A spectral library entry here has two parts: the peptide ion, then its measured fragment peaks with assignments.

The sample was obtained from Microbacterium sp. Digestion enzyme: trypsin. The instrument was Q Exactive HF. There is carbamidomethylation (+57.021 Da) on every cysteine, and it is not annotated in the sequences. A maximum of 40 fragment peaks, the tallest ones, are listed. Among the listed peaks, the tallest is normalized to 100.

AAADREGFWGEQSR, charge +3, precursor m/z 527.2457
110.072/5;112.087/6 <immonium R-17>;115.087/93 <a(2)>;120.081/42 <immonium F>;129.092/5;
129.102/45;130.065/19;132.081/15;136.076/40;143.082/55 <b(2)>;
157.108/7 <y(1)-18>;158.093/7 <y(1)-17>;159.077/9;159.092/100 <immonium W>;170.061/7;
175.119/51 <y(1)>;206.100/5;226.119/27;233.129/5;251.121/20 <y(4)-18^2+>;
262.151/6 <y(2)>;290.146/23;390.209/22 <y(3)>;400.194/71;497.247/15;
519.250/11 <y(4)>;566.258/58;576.273/82 <y(5)>;632.318/15;660.311/20;
671.309/12 <b(7)>;679.343/38;719.330/6 <y(12)^2+>;762.353/18 <y(6)>;774.353/14;
775.409/31;790.385/24 <a(8)>;807.437/7;818.386/31 <b(8)>;921.482/14
ID confidence: 99%

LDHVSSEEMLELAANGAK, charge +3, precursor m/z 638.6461
145.097/33;147.113/31 <y(1)>;157.134/20 <internal LA-28>;159.076/9;159.113/7;
172.072/8 <internal NG>;173.092/31;175.119/9;185.129/10 <internal LA>;197.128/20;
201.123/30 <a(2)>;215.139/30 <internal LE-28>;217.137/21;218.149/8 <y(2)>;229.117/8 <b(2)>;
243.109/10 <internal ANG>;243.134/34 <internal LE>;272.161/8;275.170/39 <y(3)>;314.143/8 <internal AANG>;
366.176/48 <b(3)>;372.188/9 <y(4)-17>;389.214/35 <y(4)>;460.250/65 <y(5)>;465.245/25 <b(4)>;
531.287/100 <y(6)>;552.280/19 <b(5)>;644.372/82 <y(7)>;755.407/8 <y(8)-18>;756.405/9;
768.351/19 <b(7)>;773.412/73 <y(8)>;886.501/21 <y(9)>;897.393/93 <b(8)>;1010.419/8 <b(9)-18>;
1028.435/57 <b(9)>;1029.421/39;1142.504/7;1270.568/8 <b(11)>;1271.582/11 <b(11) isotope>
ID confidence: 99%

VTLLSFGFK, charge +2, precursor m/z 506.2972
70.066/15;72.081/100 <immonium V>;74.061/5 <immonium T>;84.081/8 <immonium K-17>;86.097/63 <immonium L/I>;
102.055/2;110.072/1;111.092/2;120.081/14 <immonium F>;128.107/32;
129.102/11 <y(1)-18>;130.087/5 <y(1)-17>;138.092/5;147.113/12 <y(1)>;155.118/5;
159.092/5;173.128/49 <a(2)>;175.119/2;183.113/16 <b(2)-18>;187.144/20 <internal TL-28>;
199.181/9 <internal LL-28>;201.123/27 <b(2)>;206.203/1;212.327/1;215.139/6 <internal TL>;
227.176/2 <internal LL>;244.167/5;292.130/7 <internal SFG>;294.181/7 <y(2)>;296.196/15 <b(3)-18>;
302.484/3;314.207/2 <b(3)>;351.202/19 <y(3)>;411.199/2;498.270/12 <y(4)>;
534.262/2;585.304/28 <y(5)>;698.388/29 <y(6)>;811.471/32 <y(7)>;912.517/17 <y(8)>
ID confidence: 99%